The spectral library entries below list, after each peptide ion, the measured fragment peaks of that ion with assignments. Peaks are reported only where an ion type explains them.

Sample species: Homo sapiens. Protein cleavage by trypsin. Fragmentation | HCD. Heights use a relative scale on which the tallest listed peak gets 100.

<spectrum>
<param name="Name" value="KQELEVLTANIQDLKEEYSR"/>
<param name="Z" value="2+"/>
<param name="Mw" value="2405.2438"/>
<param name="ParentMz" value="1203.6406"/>
<peak_mz>175.121 239.153 240.136 243.136 257.165 258.111 262.154 342.207 354.170 368.198 371.197 372.182 386.209 425.219 471.301 499.296 500.240 554.265 600.341 610.322 611.313 628.339 683.308 699.414 709.400 710.383 727.407 811.404 822.483 823.473 840.493 923.531 924.490 941.538 994.573 1011.050 1012.580 1039.512 1066.550 1075.570 1076.065 1126.615 1130.592 1131.091 1139.597 1167.580 1195.139 1239.705 1280.668 1367.771 1377.680 1378.690 1394.713 1465.748 1482.790 1549.772 1566.798 1595.892 1661.865 1662.859 1679.885 1723.986 1778.951 1853.024 1907.981 1982.062 2021.077 2150.129</peak_mz>
<relInt>9.96 6.27 9.93 4.62 10.47 7.93 9.22 2.68 9.10 8.59 9.30 6.63 14.62 27.96 5.80 19.81 6.48 33.03 7.65 8.91 3.00 33.41 31.60 16.96 9.38 7.35 66.47 26.80 5.10 3.04 64.74 7.78 64.43 27.45 8.88 6.05 25.60 16.82 2.63 12.25 20.18 16.18 4.45 9.77 21.65 41.29 92.04 17.18 19.69 7.02 2.63 2.84 52.52 56.57 21.77 9.68 100.00 5.57 2.60 5.12 73.32 5.15 33.97 6.24 17.56 2.89 10.13 6.55</relInt>
<label>"y1" "b2-18" "b2-17" "internal-EL" "b2" "internal-QE" "y2" "internal-LEV" "internal-ELE-18" "b3-18" "internal-QEL" "internal-ELE" "b3" "y3" "a4" "b4" "internal-QELE" "y4" "a5" "b5-18" "b5-17" "b5" "y5" "a6" "b6-18" "b6-17" "b6" "y6" "b7-18" "b7-17" "b7" "b8-18" "y7" "b8" "b9-18" "y17^2" "b9" "y8" "y18-18^2" "y18^2" "y18^2+i" "b10" "y19-18^2" "y19-17^2" "y19^2" "y9" "precursor-17^2" "b11" "y10" "b12" "y11-17" "y11-17+i" "y11" "y12" "b13" "y13-17" "y13" "b14" "y14-18" "y14-17" "y14" "b15" "y15" "b16" "y16" "b17" "y17" "y18"</label>
</spectrum>
Probability correct: 0.99

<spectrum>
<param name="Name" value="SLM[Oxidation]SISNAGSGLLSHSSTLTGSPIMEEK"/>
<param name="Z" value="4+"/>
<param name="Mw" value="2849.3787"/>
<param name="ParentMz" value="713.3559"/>
<peak_mz>110.072 129.066 129.103 130.087 147.114 159.077 173.130 183.150 187.145 197.130 201.125 202.083 211.146 215.140 217.065 225.100 235.076 258.147 261.092 273.121 276.157 284.162 330.149 342.187 348.160 373.693 387.190 390.133 405.199 408.205 417.179 425.218 435.192 471.228 520.286 530.268 536.242 548.279 600.271 649.328 728.371 739.375 746.381 802.384 833.413 872.427 890.435 973.467 991.481</peak_mz>
<relInt>14.40 6.22 26.66 12.79 16.58 7.73 75.93 23.56 10.03 6.98 34.99 14.47 20.46 7.86 15.78 15.42 22.75 26.86 10.63 7.34 25.07 12.41 18.75 7.24 31.76 28.42 24.04 8.88 9.92 6.38 24.17 6.96 10.77 15.19 10.33 27.37 51.42 7.54 11.80 22.47 6.96 6.82 100.00 6.44 20.14 13.61 59.57 12.61 39.67</relInt>
<label>"H immonium" "internal-AG" "y1-18" "y1-17" "y1" "internal-TG" "a2" "internal-PI-28" "internal-TL-28" "internal-TL-18" "b2" "internal-SN" "internal-PI" "internal-TL" "internal-M[Oxidation]S-18" "internal-SH" "internal-M[Oxidation]S" "y2-18" "internal-ME" "internal-SNA" "y2" "b3-64" "b3-18" "internal-PIM" "b3" "y6^2" "y3-18" "internal-MEE" "y3" "y7-18^2" "b4-18" "internal-LSHS" "b4" "internal-PIME" "a5" "b5-18" "y4" "b5" "internal-PIMEE" "y5" "y6-18" "y22^3" "y6" "y15^2" "y7" "y8-18" "y8" "y9-18" "y9"</label>
</spectrum>
Probability correct: 0.99

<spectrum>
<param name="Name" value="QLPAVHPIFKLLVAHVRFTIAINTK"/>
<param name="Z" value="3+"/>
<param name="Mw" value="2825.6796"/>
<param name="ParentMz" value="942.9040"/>
<peak_mz>110.072 120.082 129.103 130.087 141.103 147.114 169.098 183.150 209.141 211.145 214.156 224.141 230.151 235.120 237.137 242.151 248.162 268.167 276.172 322.178 339.205 344.198 345.178 358.215 362.206 387.217 392.232 393.215 405.227 475.291 486.311 491.300 492.287 509.311 546.327 599.396 628.360 629.345 646.370 712.481 862.525 862.859 937.239 1042.655 1063.630 1082.167 1082.666 1091.173 1150.707 1159.706 1160.206 1162.700 1168.190 1293.289 1299.759 1353.764 1370.803 1469.864 1582.958</peak_mz>
<relInt>91.94 23.68 61.39 25.52 31.66 31.21 85.34 34.58 25.28 32.47 74.64 68.85 17.26 38.83 22.22 21.22 50.16 43.99 28.63 94.40 13.26 14.07 36.06 18.49 73.63 13.36 30.00 84.46 92.89 35.40 21.18 26.18 23.19 11.32 42.01 19.27 22.09 62.15 14.51 26.60 16.68 34.20 18.93 11.43 33.57 18.28 27.78 100.00 21.95 25.03 39.49 21.79 13.05 28.89 32.32 11.64 42.98 22.37 21.88</relInt>
<label>"H immonium" "F immonium" "y1-18" "y1-17" "internal-PA-28" "y1" "internal-PA" "internal-LP-28" "internal-VH-28" "internal-LP" "a2" "b2-18" "y2-18" "internal-HP" "internal-VH" "b2" "y2" "internal-PAV" "internal-FK" "b3-17" "b3" "y3-18" "y3-17" "internal-PIF" "y3" "internal-RFT-18" "b4-18" "b4-17" "internal-RFT" "y4" "internal-PIFK" "b5-18" "b5-17" "b5" "y5" "internal-PIFKL" "b6-18" "b6-17" "b6" "internal-PIFKLL" "y23^3" "y23^3+i" "precursor-17^3" "y18^2" "y9" "y19-18^2" "y19-17^2" "y19^2" "y20-18^2" "y20^2" "y20^2+i" "y10" "b21-17^2" "y23^2" "y11" "y12-17" "y12" "y13" "y14"</label>
</spectrum>
Probability correct: 0.99